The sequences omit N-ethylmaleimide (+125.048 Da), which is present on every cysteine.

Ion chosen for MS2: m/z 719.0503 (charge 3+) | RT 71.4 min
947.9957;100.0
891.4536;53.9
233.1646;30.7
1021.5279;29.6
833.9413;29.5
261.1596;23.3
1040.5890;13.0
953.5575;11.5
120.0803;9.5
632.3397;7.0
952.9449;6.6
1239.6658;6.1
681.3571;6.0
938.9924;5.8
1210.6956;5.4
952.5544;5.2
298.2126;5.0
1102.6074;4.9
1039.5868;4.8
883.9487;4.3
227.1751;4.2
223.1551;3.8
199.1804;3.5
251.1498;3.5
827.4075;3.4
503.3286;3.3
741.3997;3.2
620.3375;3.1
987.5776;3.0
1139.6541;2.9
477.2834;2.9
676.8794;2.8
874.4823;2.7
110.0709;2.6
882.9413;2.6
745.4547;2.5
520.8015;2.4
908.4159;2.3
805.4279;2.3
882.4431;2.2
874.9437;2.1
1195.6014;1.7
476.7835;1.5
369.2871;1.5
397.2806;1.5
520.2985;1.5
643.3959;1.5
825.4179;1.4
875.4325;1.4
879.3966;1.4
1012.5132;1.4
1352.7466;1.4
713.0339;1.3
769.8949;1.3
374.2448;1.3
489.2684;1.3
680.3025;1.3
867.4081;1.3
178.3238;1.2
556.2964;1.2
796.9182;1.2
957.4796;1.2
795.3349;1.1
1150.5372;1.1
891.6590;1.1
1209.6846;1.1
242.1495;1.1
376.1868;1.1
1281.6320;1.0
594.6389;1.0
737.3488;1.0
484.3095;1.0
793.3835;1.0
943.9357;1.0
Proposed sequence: IFIDGQELHDIELESLRK (99%)
Modified residues: none; Formula: C96H155N25O31; Mass error: -1.4 ppm; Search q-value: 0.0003; Observed mass: 2154.129 Da
Matched peaks:
* 503.33 = y4
* 745.45 = y6
* 987.58 = y8
* 1102.61 = y9
* 1239.67 = y10
* 620.34 = y10(2+)
* 1352.75 = y11
* 676.88 = y11(2+)
* 741.40 = y12(2+)
* 805.43 = y13(2+)
* 833.94 = y14(2+)
* 891.45 = y15(2+)
* 594.64 = y15(3+)
* 948.00 = y16(2+)
* 1021.53 = y17(2+)
* 681.36 = y17(3+)
* 261.16 = b2
* 374.24 = b3
* 489.27 = b4
* 1281.63 = b11
* 796.92 = y13-NH3(2+)
* 825.42 = y14-NH3(2+)
* 882.44 = y15-H2O(2+)
* 882.94 = y15-NH3(2+)
* 938.99 = y16-H2O(2+)
* 1012.51 = y17-H2O(2+)
* 233.16 = a2
* 223.16 = internal LH-CO
* 251.15 = internal LH
* 376.19 = internal FID
* 110.07 = imm H
* 120.08 = imm F

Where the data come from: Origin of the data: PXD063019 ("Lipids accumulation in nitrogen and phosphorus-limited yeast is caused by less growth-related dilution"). The study covers Yarrowia lipolytica and Rhodotorula toruloides. Sample conditions: strain: IFO0880; material: cells; method: label-free data-dependent acquisition, Orbitrap Fusion Lumos. Proteins were digested with trypsin. The experiment used HCD for fragmentation.